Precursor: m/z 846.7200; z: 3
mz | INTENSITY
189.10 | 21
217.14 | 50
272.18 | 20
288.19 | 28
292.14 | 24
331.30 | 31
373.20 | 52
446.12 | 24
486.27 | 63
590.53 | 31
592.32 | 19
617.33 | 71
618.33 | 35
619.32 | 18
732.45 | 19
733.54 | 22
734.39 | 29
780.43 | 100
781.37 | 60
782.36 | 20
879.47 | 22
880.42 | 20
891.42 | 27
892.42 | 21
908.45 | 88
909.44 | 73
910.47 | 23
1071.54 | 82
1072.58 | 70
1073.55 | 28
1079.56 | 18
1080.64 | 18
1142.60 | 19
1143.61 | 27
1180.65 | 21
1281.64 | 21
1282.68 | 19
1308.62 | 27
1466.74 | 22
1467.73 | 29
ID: no reliable match

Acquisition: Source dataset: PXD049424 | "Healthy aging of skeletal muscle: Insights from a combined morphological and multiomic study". Organism of origin: Homo sapiens. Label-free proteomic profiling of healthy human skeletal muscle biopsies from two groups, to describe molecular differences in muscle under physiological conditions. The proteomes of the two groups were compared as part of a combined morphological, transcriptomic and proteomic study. Experimental condition: material: skeletal muscle biopsy; clinical group: healthy (no neuromuscular disorder); extract: whole tissue protein lysate, tryptic digest. Protein cleavage by trypsin. MS2 spectra: HCD, acquired on Orbitrap Fusion Lumos. Fragments were measured at unit resolution, so match them within 0.5 m/z.